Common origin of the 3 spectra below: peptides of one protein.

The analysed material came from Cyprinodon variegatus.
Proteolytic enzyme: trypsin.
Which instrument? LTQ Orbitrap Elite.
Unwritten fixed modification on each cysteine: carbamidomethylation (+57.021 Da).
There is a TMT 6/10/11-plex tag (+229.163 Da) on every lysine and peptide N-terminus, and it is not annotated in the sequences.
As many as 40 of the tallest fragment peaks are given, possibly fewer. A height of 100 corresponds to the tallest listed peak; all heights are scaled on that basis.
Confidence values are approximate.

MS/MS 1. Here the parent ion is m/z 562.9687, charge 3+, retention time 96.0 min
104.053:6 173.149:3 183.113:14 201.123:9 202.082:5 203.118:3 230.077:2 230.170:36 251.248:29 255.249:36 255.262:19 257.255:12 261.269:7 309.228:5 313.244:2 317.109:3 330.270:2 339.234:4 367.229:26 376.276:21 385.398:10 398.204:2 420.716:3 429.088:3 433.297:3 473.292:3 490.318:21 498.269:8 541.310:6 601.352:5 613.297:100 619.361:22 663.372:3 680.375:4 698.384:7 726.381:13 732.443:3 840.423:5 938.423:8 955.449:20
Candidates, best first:
1. HMDLNDLENK (prob. 99%)
What each peak is:
376.276	y1
490.318	y2
619.361	y3
732.443	y4
367.229	b1
498.269	b2
613.297	b3
726.381	b4
840.423	b5
420.716	b5²⁺
955.449	b6
473.292	y2-NH3
601.352	y3-H2O
938.423	b6-NH3
339.234	a1
698.384	a4
202.082	int(ND-CO)
230.077	int(ND)
104.053	immonium M
230.170	tag ion

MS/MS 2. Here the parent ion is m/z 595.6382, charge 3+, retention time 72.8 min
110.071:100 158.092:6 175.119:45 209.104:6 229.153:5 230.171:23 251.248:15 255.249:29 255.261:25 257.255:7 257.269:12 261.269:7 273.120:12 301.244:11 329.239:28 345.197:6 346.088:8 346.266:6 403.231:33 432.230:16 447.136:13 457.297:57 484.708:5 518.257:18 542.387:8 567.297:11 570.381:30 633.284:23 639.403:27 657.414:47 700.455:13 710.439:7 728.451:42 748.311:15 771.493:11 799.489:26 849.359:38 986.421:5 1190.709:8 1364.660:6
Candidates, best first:
1. VQISAAHTDDDIDR (prob. 99%)
What each peak is:
175.119	y1
403.231	y3
518.257	y4
633.284	y5
748.311	y6
849.359	y7
986.421	y8
329.239	b1
457.297	b2
570.381	b3
657.414	b4
728.451	b5
799.489	b6
158.092	y1-NH3
273.120	y2-NH3
484.708	y8-H2O²⁺
639.403	b4-H2O
710.439	b5-H2O
1364.660	b11-H2O
301.244	a1
542.387	a3
700.455	a5
771.493	a6
209.104	int(AH)
346.088	int(DDD)
447.136	int(TDDD)
110.071	immonium H
230.171	tag ion

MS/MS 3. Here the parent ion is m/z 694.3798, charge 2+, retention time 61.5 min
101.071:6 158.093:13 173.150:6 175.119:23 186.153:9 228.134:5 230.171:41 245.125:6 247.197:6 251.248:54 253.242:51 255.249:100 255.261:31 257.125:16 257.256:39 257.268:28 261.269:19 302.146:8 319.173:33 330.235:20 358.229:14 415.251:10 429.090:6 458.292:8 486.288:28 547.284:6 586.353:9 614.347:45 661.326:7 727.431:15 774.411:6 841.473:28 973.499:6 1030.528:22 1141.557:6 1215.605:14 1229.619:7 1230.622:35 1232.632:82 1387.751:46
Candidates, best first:
1. QGAQINVEGSR (prob. 99%)
What each peak is:
175.119	y1
319.173	y3
547.284	y5
661.326	y6
774.411	y7
973.499	y9
1030.528	y10
358.229	b1
415.251	b2
486.288	b3
614.347	b4
727.431	b5
841.473	b6
158.093	y1-NH3
245.125	y2-NH3
302.146	y3-NH3
330.235	a1
458.292	a3
586.353	a4
1387.751	prec
257.125	int(GAQ)
101.071	immonium Q
230.171	tag ion

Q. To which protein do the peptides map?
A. 2-amino-3-ketobutyrate coenzyme A ligase, mitochondrial (A0A3Q2C8Y7).

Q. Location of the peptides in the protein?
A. QGAQINVEGSR (62-72), HMDLNDLENK (186-195), VQISAAHTDDDIDR (398-411).

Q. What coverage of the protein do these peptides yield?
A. Out of 427 residues, 35; that is 8%.